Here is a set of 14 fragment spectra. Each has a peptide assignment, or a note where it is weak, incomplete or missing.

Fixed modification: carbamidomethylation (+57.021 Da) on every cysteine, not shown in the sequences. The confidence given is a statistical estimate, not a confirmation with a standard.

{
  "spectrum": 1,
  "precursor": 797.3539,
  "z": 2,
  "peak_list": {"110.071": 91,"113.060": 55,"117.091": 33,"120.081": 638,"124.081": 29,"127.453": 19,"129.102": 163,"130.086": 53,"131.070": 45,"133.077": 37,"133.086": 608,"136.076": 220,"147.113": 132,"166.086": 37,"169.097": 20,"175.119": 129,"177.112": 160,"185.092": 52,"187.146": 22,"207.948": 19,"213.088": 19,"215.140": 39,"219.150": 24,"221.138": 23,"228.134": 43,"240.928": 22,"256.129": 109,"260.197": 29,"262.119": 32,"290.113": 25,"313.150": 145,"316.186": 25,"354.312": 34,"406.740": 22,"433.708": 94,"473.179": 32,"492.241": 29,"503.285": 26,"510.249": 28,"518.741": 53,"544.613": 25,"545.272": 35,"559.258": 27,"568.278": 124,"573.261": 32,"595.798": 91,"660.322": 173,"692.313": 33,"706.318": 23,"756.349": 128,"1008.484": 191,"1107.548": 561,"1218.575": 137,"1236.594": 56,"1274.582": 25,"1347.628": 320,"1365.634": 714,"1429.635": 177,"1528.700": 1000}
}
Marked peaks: none
Best candidate: unidentified
Measured neutral mass: 1592.693 Da

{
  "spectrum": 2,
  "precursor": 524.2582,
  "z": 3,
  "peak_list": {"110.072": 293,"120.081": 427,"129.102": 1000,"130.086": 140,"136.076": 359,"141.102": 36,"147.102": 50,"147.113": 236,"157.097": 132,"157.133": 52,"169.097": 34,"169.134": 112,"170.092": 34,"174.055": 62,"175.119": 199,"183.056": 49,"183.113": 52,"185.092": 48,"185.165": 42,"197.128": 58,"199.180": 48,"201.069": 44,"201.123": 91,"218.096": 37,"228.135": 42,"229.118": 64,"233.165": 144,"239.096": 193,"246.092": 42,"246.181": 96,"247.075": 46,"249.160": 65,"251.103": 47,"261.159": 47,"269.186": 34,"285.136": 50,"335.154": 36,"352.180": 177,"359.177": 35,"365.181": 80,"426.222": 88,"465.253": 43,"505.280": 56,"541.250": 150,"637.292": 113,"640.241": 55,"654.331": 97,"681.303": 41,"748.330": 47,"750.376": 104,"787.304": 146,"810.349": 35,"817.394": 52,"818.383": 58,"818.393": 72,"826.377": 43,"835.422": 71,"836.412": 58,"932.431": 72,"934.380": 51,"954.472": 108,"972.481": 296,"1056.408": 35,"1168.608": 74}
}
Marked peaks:
| m/z | ion |
|---|---|
| 110.07 | immonium H |
| 129.10 | a2 |
| 130.09 | y1-NH3 |
| 147.11 | y1 |
| 157.10 | b2 |
| 246.18 | y2 |
| 359.18 | y6-NH3²⁺ |
| 681.30 | PVHTMD internal |
| 818.39 | y7-NH3 |
| 835.42 | y7 |
| 954.47 | y8-H2O |
| 972.48 | y8 |
| 1168.61 | y10 |
Best candidate: GVMDPVHTMDEIVK, probability 90%
Elemental formula: C67H111N17O22S2; Error: -0.2 ppm; Bonds covered: 6 of 13; Measured neutral mass: 1569.753 Da

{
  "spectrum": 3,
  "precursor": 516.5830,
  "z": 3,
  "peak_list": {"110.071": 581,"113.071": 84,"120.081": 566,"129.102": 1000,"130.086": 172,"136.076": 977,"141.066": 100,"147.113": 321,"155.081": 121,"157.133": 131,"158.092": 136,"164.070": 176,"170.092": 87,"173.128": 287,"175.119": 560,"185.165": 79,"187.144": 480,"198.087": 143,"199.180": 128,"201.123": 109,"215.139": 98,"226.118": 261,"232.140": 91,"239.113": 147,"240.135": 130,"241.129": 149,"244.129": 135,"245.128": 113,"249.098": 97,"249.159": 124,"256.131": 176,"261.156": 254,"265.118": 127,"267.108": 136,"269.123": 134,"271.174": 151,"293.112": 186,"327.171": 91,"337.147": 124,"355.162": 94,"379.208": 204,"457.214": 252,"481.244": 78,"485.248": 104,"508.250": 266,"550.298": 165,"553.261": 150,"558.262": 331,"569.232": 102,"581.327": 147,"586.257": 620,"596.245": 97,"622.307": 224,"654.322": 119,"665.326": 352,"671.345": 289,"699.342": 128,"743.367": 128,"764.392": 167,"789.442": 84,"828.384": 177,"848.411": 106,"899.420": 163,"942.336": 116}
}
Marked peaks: none
Best candidate: unidentified
Measured neutral mass: 1546.727 Da

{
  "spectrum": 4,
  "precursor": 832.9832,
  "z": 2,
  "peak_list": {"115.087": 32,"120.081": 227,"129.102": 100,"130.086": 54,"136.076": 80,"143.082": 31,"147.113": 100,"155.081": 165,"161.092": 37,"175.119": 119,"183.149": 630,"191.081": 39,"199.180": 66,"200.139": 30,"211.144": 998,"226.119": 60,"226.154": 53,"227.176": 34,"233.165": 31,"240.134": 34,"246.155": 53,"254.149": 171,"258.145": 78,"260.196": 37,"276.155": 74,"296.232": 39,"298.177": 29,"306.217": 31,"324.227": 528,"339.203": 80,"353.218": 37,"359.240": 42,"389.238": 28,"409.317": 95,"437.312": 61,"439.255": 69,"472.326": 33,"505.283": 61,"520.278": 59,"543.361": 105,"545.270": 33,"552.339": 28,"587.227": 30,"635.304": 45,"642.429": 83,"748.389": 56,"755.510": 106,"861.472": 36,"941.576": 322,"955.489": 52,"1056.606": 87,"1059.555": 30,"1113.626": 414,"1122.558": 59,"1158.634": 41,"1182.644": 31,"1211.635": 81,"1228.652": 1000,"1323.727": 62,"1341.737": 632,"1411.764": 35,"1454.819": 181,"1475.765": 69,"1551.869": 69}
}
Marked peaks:
| m/z | ion |
|---|---|
| 129.10 | y1-H2O |
| 130.09 | y1-NH3 |
| 147.11 | y1 |
| 183.15 | a2 |
| 211.14 | b2 |
| 258.15 | y2-H2O |
| 276.16 | y2 |
| 296.23 | a3 |
| 306.22 | b3-H2O |
| 324.23 | b3 |
| 389.24 | y3 |
| 1323.73 | y13-H2O |
| 1341.74 | y13 |
| 1454.82 | y14 |
| 1551.87 | y15 |
Best candidate: IPIPVIANGGSKEIEK, probability 80%
Measured neutral mass: 1663.952 Da

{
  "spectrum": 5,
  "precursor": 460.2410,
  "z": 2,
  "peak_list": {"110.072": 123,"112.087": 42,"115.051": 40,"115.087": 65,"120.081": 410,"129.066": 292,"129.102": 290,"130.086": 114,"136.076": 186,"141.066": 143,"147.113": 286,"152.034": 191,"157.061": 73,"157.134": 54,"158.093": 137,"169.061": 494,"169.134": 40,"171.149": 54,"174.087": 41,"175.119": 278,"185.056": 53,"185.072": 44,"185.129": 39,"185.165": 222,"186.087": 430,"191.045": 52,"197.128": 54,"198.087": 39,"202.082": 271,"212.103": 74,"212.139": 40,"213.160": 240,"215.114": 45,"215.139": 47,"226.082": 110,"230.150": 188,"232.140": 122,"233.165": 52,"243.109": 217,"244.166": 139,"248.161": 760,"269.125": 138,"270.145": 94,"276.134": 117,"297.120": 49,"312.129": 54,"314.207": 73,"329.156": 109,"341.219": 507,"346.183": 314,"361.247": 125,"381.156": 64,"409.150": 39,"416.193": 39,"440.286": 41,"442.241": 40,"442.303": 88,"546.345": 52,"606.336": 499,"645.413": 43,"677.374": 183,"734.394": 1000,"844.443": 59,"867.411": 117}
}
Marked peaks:
| m/z | ion |
|---|---|
| 112.09 | immonium R-NH3 |
| 120.08 | immonium F |
| 129.07 | GA internal |
| 158.09 | a2 |
| 169.06 | b2-NH3 |
| 175.12 | y1 |
| 186.09 | b2 |
| 215.11 | a3 |
| 226.08 | b3-NH3 |
| 232.14 | y2 |
| 243.11 | b3 |
| 276.13 | GAF internal |
| 297.12 | b4-NH3 |
| 329.16 | y3-NH3 |
| 346.18 | y3 |
| 442.24 | y4-NH3 |
| 606.34 | y5 |
| 677.37 | y6 |
| 734.39 | y7 |
Best candidate: GQGAFLNGR, probability 95%
Elemental formula: C39H62N14O12; Error: +0.3 ppm; Bonds covered: 6 of 8; Measured neutral mass: 918.467 Da

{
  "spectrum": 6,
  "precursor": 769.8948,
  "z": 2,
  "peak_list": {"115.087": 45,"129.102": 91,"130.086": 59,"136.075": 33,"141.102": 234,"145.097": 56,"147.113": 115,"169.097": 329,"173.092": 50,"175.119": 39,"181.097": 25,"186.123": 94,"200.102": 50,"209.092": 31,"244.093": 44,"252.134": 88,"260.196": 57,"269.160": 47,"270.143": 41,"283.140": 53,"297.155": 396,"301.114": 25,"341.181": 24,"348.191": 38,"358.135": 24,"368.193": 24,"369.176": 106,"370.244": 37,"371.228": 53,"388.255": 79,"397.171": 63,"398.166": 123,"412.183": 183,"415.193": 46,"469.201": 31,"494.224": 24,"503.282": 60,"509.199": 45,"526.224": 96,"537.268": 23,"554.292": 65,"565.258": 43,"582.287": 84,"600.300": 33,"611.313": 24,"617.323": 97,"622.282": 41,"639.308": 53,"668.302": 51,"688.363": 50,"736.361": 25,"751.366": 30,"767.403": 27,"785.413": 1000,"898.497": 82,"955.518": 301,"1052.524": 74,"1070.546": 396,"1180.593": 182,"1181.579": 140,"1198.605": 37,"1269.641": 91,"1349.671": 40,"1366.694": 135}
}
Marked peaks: none
Best candidate: no reliable match
Measured neutral mass: 1537.775 Da

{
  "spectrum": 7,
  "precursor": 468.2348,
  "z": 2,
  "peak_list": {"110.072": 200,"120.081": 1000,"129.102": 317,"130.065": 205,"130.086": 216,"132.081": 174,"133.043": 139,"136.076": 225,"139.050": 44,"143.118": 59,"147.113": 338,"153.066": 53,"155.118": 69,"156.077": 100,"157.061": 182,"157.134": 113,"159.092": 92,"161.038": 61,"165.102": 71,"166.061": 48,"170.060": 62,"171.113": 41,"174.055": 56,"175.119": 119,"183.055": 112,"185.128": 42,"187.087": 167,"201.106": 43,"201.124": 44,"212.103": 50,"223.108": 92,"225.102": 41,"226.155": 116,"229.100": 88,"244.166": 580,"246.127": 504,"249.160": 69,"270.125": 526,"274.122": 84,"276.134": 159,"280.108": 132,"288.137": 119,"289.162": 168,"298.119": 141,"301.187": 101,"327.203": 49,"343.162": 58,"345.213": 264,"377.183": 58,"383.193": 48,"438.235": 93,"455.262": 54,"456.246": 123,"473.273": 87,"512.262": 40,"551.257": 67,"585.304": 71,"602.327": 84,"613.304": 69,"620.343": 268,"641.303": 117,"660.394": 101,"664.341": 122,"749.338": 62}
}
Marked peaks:
| m/z | ion |
|---|---|
| 120.08 | immonium F |
| 129.10 | y1-H2O |
| 130.09 | y1-NH3 |
| 147.11 | y1 |
| 159.09 | immonium W |
| 226.16 | y2-H2O |
| 244.17 | y2 |
| 288.14 | a2 |
| 298.12 | b2-H2O |
| 327.20 | y3-H2O |
| 345.21 | y3 |
| 377.18 | FQT internal |
| 455.26 | y4-H2O |
| 456.25 | y4-NH3 |
| 473.27 | y4 |
| 602.33 | y5-H2O |
| 620.34 | y5 |
Best candidate: EWFQTPK, probability 95%
Elemental formula: C45H62N10O12; Error: +0.2 ppm; Bonds covered: 5 of 6; Measured neutral mass: 934.455 Da

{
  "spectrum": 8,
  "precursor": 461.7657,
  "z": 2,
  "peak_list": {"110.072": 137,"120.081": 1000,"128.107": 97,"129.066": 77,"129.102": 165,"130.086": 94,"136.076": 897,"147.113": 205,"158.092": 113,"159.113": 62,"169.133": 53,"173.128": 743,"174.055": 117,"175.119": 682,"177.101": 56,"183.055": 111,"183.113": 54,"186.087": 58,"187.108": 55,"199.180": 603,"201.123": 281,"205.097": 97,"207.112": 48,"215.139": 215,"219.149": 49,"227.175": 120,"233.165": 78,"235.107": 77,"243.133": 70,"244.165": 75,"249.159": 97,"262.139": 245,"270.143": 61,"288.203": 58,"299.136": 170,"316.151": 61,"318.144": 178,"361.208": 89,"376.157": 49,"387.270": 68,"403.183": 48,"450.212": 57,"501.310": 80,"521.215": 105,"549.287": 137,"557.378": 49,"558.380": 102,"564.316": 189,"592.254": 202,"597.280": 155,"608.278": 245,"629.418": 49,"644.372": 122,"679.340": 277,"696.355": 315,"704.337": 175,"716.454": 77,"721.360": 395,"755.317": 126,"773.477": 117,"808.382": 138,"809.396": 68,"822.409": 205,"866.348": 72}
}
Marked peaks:
| m/z | ion |
|---|---|
| 120.08 | immonium F |
| 129.10 | y1-H2O |
| 130.09 | y1-NH3 |
| 147.11 | y1 |
| 199.18 | a2 |
| 227.18 | b2 |
| 262.14 | y2 |
| 316.15 | TVD internal |
| 361.21 | y3 |
| 403.18 | STVD internal |
| 549.29 | y5 |
| 696.36 | y6 |
Best candidate: LLFSTVDK, probability 75%
Measured neutral mass: 921.517 Da

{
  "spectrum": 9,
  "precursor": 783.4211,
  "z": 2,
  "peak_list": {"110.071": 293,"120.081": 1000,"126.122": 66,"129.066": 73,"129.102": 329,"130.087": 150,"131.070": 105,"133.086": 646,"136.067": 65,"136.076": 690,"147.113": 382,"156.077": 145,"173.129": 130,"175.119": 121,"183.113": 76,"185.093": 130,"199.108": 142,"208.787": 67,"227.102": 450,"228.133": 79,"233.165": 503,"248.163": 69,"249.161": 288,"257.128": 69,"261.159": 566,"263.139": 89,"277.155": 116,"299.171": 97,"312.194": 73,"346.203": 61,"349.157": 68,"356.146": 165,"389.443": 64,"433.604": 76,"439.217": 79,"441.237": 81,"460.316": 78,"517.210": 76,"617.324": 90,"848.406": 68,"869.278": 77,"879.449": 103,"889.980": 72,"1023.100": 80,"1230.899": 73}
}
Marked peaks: none
Best candidate: unidentified
Measured neutral mass: 1564.828 Da

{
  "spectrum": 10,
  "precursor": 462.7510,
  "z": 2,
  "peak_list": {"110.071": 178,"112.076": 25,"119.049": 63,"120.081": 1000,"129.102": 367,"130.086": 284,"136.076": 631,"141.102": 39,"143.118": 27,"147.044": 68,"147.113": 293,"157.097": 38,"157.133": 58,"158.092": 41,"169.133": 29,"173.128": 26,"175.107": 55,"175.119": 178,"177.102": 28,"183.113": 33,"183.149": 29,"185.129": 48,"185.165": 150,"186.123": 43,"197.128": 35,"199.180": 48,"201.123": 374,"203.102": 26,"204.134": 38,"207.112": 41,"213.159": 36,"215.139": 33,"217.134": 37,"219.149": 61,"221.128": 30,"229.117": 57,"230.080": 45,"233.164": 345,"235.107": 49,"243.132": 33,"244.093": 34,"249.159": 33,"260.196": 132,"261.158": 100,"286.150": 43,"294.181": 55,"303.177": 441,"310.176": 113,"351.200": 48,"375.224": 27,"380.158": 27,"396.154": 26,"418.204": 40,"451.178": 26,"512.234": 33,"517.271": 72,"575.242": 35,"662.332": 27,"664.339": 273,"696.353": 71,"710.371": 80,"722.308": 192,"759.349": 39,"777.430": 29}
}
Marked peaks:
| m/z | ion |
|---|---|
| 120.08 | immonium F |
| 158.09 | y1-NH3 |
| 175.12 | y1 |
| 233.16 | a2 |
| 261.16 | b2 |
| 286.15 | y2-NH3 |
| 303.18 | y2 |
| 418.20 | y3 |
| 517.27 | y4 |
| 664.34 | y5 |
| 777.43 | y6 |
Best candidate: FLFVDQR, probability 95%
Elemental formula: C44H65N11O11; Error: +1.0 ppm; Bonds covered: 6 of 6; Measured neutral mass: 923.487 Da

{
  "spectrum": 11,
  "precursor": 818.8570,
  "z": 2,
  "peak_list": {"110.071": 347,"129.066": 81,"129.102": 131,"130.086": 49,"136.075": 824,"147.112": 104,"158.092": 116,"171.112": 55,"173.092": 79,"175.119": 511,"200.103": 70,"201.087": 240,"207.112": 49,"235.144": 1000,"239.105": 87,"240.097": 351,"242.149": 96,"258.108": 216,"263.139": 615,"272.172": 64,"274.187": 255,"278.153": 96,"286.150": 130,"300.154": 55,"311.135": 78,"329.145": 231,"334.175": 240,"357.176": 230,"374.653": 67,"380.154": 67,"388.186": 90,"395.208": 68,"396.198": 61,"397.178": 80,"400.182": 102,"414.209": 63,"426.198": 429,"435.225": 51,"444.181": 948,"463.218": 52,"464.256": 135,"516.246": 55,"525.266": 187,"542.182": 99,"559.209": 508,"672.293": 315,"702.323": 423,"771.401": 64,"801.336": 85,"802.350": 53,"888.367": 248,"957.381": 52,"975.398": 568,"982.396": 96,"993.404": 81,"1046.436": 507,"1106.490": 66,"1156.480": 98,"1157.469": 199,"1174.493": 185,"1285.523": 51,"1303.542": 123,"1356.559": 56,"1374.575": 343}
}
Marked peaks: none
Best candidate: none found
Measured neutral mass: 1635.699 Da

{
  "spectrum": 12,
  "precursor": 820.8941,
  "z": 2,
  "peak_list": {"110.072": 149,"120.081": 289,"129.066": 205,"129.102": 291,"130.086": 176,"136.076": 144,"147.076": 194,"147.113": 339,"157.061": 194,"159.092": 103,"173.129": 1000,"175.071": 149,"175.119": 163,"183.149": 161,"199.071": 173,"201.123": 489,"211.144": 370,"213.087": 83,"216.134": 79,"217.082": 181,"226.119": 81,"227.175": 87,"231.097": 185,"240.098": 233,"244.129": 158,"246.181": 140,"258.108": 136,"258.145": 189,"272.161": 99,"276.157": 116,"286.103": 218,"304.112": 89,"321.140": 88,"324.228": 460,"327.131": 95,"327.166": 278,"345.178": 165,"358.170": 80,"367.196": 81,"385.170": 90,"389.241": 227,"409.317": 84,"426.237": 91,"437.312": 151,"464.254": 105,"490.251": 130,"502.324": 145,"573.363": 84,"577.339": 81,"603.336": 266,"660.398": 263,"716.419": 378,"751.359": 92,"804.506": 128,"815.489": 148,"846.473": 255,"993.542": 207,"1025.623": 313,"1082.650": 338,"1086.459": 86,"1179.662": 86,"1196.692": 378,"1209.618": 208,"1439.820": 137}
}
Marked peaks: none
Best candidate: no confident match
Measured neutral mass: 1639.774 Da

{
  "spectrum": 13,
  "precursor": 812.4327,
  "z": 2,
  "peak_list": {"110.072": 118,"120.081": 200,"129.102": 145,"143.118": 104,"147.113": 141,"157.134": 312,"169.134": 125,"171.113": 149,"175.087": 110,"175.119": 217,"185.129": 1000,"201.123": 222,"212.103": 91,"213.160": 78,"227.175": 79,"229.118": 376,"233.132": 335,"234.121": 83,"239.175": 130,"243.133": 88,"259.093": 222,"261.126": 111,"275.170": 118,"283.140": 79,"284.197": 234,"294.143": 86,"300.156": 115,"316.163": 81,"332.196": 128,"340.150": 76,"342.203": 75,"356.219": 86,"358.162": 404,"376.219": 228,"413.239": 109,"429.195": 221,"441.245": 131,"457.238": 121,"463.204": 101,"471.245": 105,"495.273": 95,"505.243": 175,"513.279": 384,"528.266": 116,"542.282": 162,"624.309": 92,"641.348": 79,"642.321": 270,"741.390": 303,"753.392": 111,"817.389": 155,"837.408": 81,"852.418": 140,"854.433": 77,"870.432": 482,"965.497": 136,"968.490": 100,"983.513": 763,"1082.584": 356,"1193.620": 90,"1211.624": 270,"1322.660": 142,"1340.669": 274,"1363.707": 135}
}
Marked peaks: none
Best candidate: no reliable match
Measured neutral mass: 1622.851 Da

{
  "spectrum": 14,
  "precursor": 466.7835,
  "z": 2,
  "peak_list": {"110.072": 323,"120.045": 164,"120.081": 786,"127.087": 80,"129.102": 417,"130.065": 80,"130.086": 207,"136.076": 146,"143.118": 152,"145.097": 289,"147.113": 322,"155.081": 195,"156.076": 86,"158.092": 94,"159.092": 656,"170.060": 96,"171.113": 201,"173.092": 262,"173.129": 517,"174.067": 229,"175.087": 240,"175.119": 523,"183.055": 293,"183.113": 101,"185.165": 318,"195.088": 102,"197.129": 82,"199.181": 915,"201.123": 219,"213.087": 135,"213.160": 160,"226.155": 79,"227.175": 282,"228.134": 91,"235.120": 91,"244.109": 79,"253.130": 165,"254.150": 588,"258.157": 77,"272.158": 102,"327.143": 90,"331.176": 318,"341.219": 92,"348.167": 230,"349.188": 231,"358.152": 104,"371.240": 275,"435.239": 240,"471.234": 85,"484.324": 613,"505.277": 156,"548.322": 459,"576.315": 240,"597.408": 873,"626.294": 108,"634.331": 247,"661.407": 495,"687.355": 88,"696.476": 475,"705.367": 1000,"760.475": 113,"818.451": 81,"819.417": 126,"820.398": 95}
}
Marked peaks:
| m/z | ion |
|---|---|
| 145.10 | a2 |
| 155.08 | b2-H2O |
| 158.09 | y1-NH3 |
| 173.09 | b2 |
| 175.12 | y1 |
| 254.15 | b3-H2O |
| 258.16 | y2-CH4SO |
| 272.16 | b3 |
| 371.24 | y3-CH4SO |
| 435.24 | y3 |
| 484.32 | y4-CH4SO |
| 548.32 | y4 |
| 597.41 | y5-CH4SO |
| 661.41 | y5 |
| 696.48 | y6-CH4SO |
| 760.48 | y6 |
Best candidate: ATVLLLM(ox)R, probability 90%
Elemental formula: C41H77N11O11S; Error: -0.0 ppm; Bonds covered: 5 of 7; Measured neutral mass: 931.552 Da

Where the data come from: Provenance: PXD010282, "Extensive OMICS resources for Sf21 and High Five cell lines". Species listed for the study: Spodoptera frugiperda and Trichoplusia ni. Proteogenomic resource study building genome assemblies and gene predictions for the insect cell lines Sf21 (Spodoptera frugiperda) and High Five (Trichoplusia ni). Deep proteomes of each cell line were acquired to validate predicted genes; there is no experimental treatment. Digestion protease: trypsin. Fragment peaks have been charge-reduced to 1+ wherever their charge could be determined.